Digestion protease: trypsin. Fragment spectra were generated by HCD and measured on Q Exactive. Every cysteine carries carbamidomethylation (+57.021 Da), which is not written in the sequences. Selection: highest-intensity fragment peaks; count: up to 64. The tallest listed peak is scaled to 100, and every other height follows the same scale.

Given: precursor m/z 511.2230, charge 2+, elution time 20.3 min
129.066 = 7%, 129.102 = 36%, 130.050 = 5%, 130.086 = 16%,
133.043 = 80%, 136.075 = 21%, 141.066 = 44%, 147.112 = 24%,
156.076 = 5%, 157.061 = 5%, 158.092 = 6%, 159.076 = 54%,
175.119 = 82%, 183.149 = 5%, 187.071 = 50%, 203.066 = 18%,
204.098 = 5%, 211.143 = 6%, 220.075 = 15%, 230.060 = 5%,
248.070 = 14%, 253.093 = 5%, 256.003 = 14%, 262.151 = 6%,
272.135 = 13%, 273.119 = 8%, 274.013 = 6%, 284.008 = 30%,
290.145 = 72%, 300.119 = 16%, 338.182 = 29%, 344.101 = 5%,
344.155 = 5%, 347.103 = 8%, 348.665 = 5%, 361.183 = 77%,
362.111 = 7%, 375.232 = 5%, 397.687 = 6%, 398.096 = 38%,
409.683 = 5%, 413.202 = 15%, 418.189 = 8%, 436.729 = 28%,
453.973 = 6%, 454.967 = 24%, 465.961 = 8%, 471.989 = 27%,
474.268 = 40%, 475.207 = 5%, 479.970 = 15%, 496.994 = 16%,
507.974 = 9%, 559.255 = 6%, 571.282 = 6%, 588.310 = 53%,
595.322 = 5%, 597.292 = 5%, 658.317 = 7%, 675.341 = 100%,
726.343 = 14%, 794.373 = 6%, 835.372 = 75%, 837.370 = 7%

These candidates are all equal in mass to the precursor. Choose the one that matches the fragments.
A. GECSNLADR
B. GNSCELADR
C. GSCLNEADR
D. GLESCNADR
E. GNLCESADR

A
The b and y ion matches total 10 for A, 4 for B, 3 for C, 3 for D and 3 for E.

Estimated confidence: near certain
Peak identities: 675.341 = y6; 175.119 = y1; 133.043 = imm(C(cam)); 361.183 = y3; 835.372 = y7; 290.145 = y2; 159.076 = a2; 588.310 = y5; 187.071 = b2; 474.268 = y4; 220.075 = internal CS-CO; 248.070 = internal CS; 272.135 = y2-H2O; 347.103 = b3; 273.119 = y2-NH3; 418.189 = y7++; 658.317 = y6-NH3; 362.111 = internal CSN; 571.282 = y5-NH3; 158.092 = y1-NH3; 344.101 = internal CSN-H2O; 230.060 = internal CS-H2O; 344.155 = y3-NH3